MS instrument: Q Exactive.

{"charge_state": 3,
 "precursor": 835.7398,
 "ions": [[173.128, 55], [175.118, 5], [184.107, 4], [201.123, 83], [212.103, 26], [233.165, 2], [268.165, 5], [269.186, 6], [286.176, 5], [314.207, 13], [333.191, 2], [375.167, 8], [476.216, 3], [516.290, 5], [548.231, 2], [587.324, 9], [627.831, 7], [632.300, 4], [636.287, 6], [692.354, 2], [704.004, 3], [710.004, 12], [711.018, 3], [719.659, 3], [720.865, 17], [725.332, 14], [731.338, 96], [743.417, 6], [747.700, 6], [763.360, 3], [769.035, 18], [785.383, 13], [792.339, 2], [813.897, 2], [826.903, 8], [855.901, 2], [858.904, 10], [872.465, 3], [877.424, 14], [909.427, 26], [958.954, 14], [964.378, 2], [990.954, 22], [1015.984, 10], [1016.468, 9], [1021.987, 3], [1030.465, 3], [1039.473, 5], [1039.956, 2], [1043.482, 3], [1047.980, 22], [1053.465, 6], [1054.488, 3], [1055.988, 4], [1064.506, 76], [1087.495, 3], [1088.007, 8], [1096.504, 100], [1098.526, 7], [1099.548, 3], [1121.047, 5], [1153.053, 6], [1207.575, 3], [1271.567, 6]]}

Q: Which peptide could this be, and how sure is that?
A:
* SLLPNYTM[Oxidation]EGERPEEGVAGGLNR - 0.99

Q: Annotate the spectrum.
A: y20++ (1096.504) | y20+++ (731.338) | b2 (201.123) | y20-CH4SO++ (1064.506) | a2 (173.128) | y17++ (909.427) | int PN (212.103) | y18++ (990.954) | y19++ (1047.980) | y21+++ (769.035) | y14++ (720.865) | y18-CH4SO++ (958.954) | y17-CH4SO++ (877.424) | y15++ (785.383) | b3 (314.207) | y19-CH4SO++ (1015.984) | y16++ (858.904) | y6 (587.324) | int PNY (375.167) | y20-NH3++ (1088.007) | y16-CH4SO++ (826.903) | y12++ (627.831) | y8 (743.417) | y21++ (1153.053) | y1 (175.118) | y5 (516.290) | y21-CH4SO++ (1121.047) | y19-NH3++ (1039.473) | int PN-CO (184.107) | int PNYT (476.216) | b20-H2O++ (1043.482) | y20-H2O++ (1087.495) | y9 (872.465) | y13++ (692.354)